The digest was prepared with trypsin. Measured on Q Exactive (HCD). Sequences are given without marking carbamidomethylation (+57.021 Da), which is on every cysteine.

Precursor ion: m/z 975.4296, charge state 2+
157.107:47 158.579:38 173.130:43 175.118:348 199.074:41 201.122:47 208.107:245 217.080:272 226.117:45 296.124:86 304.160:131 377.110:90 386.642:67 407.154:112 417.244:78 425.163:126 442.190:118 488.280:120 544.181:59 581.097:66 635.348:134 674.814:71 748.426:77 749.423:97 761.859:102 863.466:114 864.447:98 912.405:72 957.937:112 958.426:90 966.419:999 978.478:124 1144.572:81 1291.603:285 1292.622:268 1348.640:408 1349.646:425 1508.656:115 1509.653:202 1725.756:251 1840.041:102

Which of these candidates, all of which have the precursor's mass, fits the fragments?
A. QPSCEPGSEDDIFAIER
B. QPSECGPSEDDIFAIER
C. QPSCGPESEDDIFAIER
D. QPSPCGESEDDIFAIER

B
For the b and y ions, the match counts are 11 for A, 14 for B, 9 for C and 9 for D.

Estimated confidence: 0.99
Fragment matches: {"157.107": "y1-H2O", "175.118": "y1", "208.107": "b2-H2O", "217.080": "int(SE)", "226.117": "b2", "296.124": "b3-NH3", "304.160": "y2", "377.110": "int(SEC)", "417.244": "y3", "425.163": "b4-NH3", "442.190": "b4", "488.280": "y4", "544.181": "int(PSEDD)", "635.348": "y5", "674.814": "y12++", "748.426": "y6", "863.466": "y7", "966.419": "precursor-H2O++", "978.478": "y8", "1291.603": "y11", "1348.640": "y12", "1349.646": "y12 iso1", "1508.656": "y13", "1509.653": "y13 iso1"}